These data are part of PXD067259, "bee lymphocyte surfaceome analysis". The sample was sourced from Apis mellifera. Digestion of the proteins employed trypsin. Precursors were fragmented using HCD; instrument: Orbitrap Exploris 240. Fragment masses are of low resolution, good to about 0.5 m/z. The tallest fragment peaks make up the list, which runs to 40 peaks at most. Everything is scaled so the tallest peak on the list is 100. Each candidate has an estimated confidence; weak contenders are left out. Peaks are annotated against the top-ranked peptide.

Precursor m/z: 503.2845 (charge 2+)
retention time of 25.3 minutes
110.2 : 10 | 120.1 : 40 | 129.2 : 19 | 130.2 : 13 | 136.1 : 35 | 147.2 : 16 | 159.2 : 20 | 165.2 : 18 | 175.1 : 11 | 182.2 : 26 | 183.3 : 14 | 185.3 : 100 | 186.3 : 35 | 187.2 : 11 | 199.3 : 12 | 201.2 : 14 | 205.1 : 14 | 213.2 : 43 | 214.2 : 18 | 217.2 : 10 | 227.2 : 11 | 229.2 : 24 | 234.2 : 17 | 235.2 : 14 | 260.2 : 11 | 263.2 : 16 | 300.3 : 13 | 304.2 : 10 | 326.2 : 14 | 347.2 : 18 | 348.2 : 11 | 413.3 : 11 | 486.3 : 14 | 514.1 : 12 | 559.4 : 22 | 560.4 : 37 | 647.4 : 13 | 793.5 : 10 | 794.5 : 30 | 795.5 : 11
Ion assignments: y1 (147.2), y2 (234.2), y3 (347.2), y5 (559.4), y7 (793.5), b2 (213.2), y1-H2O (129.2), y2-NH3 (217.2), a2 (185.3), Imm-F (120.1)
Possible peptides:
1. VIFSPDLSK (prob. 99%)
Mods: none
Formula: C47H76N10O14
Monoisotopic mass: 1004.5542 Da
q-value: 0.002
Species: Apis mellifera
Precursor neutral mass: 1004.554 Da